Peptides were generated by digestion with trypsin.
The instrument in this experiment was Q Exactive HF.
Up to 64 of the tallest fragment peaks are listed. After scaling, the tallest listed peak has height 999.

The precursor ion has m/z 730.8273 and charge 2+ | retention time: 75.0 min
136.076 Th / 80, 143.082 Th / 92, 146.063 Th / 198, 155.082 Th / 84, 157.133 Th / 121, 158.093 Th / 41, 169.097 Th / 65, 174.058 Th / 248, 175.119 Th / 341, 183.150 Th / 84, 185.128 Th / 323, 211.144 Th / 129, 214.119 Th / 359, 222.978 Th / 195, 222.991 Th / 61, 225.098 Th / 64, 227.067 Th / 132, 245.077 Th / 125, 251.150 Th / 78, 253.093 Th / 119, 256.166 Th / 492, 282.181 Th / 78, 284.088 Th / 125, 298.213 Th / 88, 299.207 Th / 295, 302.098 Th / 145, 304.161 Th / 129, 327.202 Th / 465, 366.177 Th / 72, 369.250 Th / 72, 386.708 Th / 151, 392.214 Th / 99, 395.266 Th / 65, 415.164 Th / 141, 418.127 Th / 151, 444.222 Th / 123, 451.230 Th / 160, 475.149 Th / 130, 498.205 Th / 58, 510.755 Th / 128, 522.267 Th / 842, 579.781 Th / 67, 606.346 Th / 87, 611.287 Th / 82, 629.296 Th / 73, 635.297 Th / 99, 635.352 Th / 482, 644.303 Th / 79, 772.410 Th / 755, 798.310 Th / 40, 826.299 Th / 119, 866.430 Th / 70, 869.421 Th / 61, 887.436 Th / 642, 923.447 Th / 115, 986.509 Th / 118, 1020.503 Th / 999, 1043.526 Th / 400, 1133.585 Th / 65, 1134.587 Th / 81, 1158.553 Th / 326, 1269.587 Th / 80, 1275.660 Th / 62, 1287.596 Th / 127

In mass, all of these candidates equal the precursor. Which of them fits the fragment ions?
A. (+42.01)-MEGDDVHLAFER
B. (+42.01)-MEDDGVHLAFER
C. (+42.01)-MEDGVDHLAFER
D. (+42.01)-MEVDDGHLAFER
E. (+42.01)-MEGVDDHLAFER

(+42.01)-MEDGVDHLAFER (C).

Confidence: confident
Labelled peaks: 522.27 -> y4; 772.41 -> y6; 887.44 -> y7; 635.35 -> y5; 1043.53 -> y9; 175.12 -> y1; 1158.55 -> y10; 185.13 -> LA internal; 174.06 -> b1; 146.06 -> a1; 451.23 -> y3; 386.71 -> y6^2; 418.13 -> b3; 302.10 -> EDG internal; 227.07 -> ED-18 internal; 475.15 -> b4; 304.16 -> y2; 1287.60 -> y11; 284.09 -> EDG-18 internal; 245.08 -> ED internal; 444.22 -> y7^2; 157.13 -> LA-28 internal; 253.09 -> DH internal; 826.30 -> b7; 986.51 -> y8; 635.30 -> y11-18^2; 1269.59 -> y11-18; 644.30 -> y11^2; 251.15 -> HL internal; 366.18 -> DHL internal; 579.78 -> y10^2; 225.10 -> DH-28 internal; 869.42 -> y7-18; 158.09 -> y1-17; 798.31 -> a7